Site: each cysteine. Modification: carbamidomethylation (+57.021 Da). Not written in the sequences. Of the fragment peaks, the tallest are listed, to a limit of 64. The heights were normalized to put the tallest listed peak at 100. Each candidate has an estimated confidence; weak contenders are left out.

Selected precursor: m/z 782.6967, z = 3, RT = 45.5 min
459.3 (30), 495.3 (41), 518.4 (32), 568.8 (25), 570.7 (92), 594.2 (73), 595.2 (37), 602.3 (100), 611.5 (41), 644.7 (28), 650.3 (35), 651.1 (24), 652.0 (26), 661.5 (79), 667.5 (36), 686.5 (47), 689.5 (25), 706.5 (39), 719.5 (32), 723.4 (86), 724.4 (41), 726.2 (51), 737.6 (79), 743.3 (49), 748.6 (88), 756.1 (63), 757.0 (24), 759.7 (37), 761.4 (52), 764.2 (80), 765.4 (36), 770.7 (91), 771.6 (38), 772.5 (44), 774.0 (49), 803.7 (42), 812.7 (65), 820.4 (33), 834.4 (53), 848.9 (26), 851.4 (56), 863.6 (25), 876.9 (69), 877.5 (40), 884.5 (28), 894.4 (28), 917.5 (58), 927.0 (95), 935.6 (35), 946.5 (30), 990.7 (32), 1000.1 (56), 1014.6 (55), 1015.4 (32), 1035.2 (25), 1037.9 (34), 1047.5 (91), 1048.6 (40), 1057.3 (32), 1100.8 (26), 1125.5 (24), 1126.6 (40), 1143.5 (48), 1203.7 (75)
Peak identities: 495.3 y4, 594.2 y5, 723.4 y6, 851.4 y7, 1014.6 y8, 1143.5 y9, 650.3 y10^2+, 1047.5 b9, 1203.7 b10, 602.3 b10^2+, 748.6 b12^2+, 812.7 b13^2+, 876.9 b14^2+, 1000.1 b16^2+, 1057.3 b17^2+, 1100.8 b18^2+, 1125.5 y9-H2O, 595.2 y5 isotope, 724.4 y6 isotope, 1015.4 y8 isotope, 1048.6 b9 isotope
Call: AKQDM[+15.9949]ACLIREYQEVM[+15.9949]NSK
Estimated probability: 0.90
Modified residues: oxidation on M5 and oxidation on M16 | Chemical formula: C96H160N28O34S3 | Calculated monoisotopic mass: 2345.0814 Da | Explained intensity: 38% | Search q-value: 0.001 | Neutral mass: 2345.068 Da | Order not fixed by the main ion series: A1-I9

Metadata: Digest: trypsin. Fragmentation by CID; spectra measured on LTQ Orbitrap Elite. Fragment m/z values are accurate only to about 0.5.